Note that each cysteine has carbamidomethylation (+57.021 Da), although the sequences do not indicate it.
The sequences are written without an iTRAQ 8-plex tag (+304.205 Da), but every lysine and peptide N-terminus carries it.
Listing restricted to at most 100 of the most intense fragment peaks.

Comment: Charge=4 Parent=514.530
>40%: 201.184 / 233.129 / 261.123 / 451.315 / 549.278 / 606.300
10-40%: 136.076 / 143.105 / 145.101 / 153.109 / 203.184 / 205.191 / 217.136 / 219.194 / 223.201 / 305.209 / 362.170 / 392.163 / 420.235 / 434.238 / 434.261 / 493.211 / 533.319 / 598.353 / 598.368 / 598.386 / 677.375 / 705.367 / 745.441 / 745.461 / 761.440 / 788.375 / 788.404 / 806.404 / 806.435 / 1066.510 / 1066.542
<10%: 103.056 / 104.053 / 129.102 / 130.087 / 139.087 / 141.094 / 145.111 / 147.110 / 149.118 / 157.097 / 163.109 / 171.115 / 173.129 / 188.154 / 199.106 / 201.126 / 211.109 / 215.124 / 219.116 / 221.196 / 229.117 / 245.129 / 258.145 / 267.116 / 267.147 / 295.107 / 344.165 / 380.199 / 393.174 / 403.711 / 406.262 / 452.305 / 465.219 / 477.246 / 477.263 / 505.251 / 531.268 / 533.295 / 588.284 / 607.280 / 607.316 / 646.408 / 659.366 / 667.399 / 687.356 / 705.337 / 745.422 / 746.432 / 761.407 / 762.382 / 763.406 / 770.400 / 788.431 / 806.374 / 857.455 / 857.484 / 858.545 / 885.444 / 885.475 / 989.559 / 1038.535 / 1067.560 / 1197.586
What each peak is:
m/z 104.053: imm. M
m/z 136.076: imm. Y
m/z 258.145: int GVT
m/z 392.163: int PYM
m/z 406.262: a1
m/z 434.261: b1
m/z 451.315: y1
m/z 493.211: int TPYM
m/z 505.251: int PYMI
m/z 531.268: b2-H2O
m/z 549.278: b2
m/z 588.284: b3-H2O
m/z 598.386: y2
m/z 606.300: b3
m/z 687.356: b4-H2O
m/z 705.367: b4
m/z 745.422: y10-NH3 2+
m/z 745.461: y3
m/z 788.404: b5-H2O
m/z 806.435: b5
m/z 858.545: y4
m/z 885.475: b6-H2O
m/z 1066.542: b7
m/z 1197.586: b8
Top hit: EDGVTPYMIFFK
How sure: 99%
Competing matches: -
Intensity explained: 38%
Bond coverage: 10 of 11
From protein: Translationally-controlled tumor protein (TPT1, A0ABI7ZQR2)
Position in protein: 153-164
Taxon: Felis catus
Observed mass: 2054.091 Da
Stretches of unproven order: P6-Y7

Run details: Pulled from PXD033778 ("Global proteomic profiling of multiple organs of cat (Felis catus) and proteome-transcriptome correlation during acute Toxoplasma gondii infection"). The sample was prepared from Felis catus. Recorded for this sample: time: 7 days post-infection. The proteins had been digested by trypsin. For these measurements the instrument was TripleTOF 5600.